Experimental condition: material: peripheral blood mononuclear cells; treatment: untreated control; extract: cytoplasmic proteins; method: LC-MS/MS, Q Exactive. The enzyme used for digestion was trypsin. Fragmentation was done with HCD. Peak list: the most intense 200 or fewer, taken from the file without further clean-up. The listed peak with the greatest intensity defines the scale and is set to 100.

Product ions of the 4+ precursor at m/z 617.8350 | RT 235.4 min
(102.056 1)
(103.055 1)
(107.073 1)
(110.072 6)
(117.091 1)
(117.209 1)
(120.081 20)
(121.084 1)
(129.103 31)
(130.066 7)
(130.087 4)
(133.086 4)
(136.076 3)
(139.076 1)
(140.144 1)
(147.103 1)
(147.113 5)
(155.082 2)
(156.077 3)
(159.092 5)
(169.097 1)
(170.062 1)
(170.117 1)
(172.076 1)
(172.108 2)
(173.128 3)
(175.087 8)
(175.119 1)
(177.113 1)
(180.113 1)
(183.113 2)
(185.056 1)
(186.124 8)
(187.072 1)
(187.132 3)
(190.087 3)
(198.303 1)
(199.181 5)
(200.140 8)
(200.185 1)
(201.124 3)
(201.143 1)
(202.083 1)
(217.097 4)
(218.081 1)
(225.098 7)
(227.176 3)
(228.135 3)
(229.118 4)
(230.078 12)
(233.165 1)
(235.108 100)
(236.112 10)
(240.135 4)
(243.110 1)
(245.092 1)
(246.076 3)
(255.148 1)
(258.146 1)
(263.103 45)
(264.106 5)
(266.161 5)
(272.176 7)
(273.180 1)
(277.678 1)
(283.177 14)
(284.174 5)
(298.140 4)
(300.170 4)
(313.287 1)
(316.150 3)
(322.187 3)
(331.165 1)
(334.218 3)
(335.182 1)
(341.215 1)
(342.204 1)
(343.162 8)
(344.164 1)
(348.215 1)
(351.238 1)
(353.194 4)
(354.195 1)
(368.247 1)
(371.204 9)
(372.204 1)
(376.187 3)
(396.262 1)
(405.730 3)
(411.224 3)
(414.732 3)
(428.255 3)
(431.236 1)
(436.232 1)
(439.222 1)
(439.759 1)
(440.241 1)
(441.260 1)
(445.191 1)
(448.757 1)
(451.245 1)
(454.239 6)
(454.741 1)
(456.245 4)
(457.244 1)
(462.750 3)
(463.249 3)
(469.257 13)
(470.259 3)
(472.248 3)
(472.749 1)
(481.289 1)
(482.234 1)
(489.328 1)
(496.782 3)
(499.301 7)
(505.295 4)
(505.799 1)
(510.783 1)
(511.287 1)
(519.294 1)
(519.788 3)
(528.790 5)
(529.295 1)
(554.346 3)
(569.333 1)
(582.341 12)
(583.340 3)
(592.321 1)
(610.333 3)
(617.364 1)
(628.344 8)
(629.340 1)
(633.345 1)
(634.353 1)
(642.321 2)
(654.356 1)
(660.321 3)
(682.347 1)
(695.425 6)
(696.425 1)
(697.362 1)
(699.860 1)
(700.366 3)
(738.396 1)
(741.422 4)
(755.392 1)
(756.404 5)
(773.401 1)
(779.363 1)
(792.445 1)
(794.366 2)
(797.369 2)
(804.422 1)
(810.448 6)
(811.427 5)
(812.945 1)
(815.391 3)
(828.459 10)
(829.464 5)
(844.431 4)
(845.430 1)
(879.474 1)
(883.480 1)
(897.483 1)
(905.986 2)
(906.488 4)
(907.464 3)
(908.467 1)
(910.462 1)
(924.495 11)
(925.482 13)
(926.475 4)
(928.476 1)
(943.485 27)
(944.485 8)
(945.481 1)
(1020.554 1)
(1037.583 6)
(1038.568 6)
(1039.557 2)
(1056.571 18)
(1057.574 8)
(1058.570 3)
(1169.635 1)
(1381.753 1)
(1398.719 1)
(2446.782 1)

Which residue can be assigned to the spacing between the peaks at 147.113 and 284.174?
The observed gap, 137.061, agrees with the residue mass of histidine (H), 137.059.

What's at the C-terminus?
That is lysine (K).

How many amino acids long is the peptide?
Its length is 21 residues.

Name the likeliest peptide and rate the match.
DFIPGKWIIDNIIDSIEKSHK (near certain)

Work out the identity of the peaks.
235.108 -> a2, 263.103 -> b2, 129.103 -> y1-H2O, 943.485 -> y8, 120.081 -> imm F, 1056.571 -> y9, 283.177 -> PGK internal, 469.257 -> PGKW internal, 925.482 -> y8-H2O, 582.341 -> PGKWI internal, 230.078 -> DN internal, 236.112 -> a2 iso1, 828.459 -> y7, 371.204 -> y3, 628.344 -> y5, 343.162 -> IDN internal, 186.124 -> GK internal, 200.140 -> NI-CO internal, 944.485 -> y8 iso1, 1057.574 -> y9 iso1, 499.301 -> y4, 272.176 -> WI-CO internal, 225.098 -> SH internal, 695.425 -> PGKWII internal, 110.072 -> imm H, 810.448 -> y7-H2O, 1038.568 -> y9-H2O, 264.106 -> b2 iso1, 528.790 -> y9++, 159.092 -> imm W, 199.181 -> II-CO internal, 284.174 -> y2, 811.427 -> y7-NH3, 266.161 -> y2-H2O, 756.404 -> y13++, 829.464 -> y7 iso1, 147.113 -> y1, 456.245 -> IIDN internal, 130.087 -> y1-NH3, 300.170 -> WI internal, 229.118 -> ID internal, 741.422 -> y6, 240.135 -> EK-H2O internal, 298.140 -> IDS-H2O internal, 844.431 -> b7, 353.194 -> y3-H2O, 201.124 -> SI internal, 519.788 -> y9-H2O++, 583.340 -> PGKWI internal iso1, 227.176 -> II internal, 414.732 -> y7++, 1058.570 -> y9 iso2, 610.333 -> y5-H2O, 173.128 -> SI-CO internal, 228.135 -> NI internal, 472.248 -> y8++, 470.259 -> PGKW internal iso1, 316.150 -> IDS internal, 405.730 -> y7-H2O++, 376.187 -> b3, 183.113 -> SI-H2O internal, 155.082 -> PG internal, 1039.557 -> y9-NH3, 905.986 -> y15++, 372.204 -> GKW internal, 804.422 -> y14-NH3++, 845.430 -> b7 iso1, 396.262 -> IPGK internal, 481.289 -> y4-H2O, 445.191 -> DSIE internal, 945.481 -> y8 iso2, 258.146 -> EK internal, 812.945 -> y14++, 482.234 -> EKSH internal, 273.180 -> WI-CO internal iso1, 354.195 -> y3-H2O iso1, 699.860 -> y12++, 897.483 -> y15-NH3++, 1398.719 -> y12, 696.425 -> PGKWII internal iso1, 202.083 -> DN-CO internal, 121.084 -> imm F iso1, 344.164 -> IDN internal iso1, 102.056 -> imm E, 201.143 -> NI-CO internal iso1, 633.345 -> y11-H2O++, 457.244 -> IIDN internal iso1, 342.204 -> IID internal, 529.295 -> y9++ iso1, 1169.635 -> y10, 245.092 -> b2-H2O, 472.749 -> y8++ iso1, 200.185 -> II-CO internal iso1

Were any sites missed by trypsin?
2 in total, after K6 and K18.

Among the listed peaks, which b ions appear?
b2, b3 and b7.

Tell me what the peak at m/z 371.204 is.
m/z 371.204: y3, the last 3 residues (SHK), charge 1+.

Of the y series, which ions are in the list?
y1, y2, y3, y4, y5, y6, y7, y8, y9, y10, y12, y13, y14 and y15.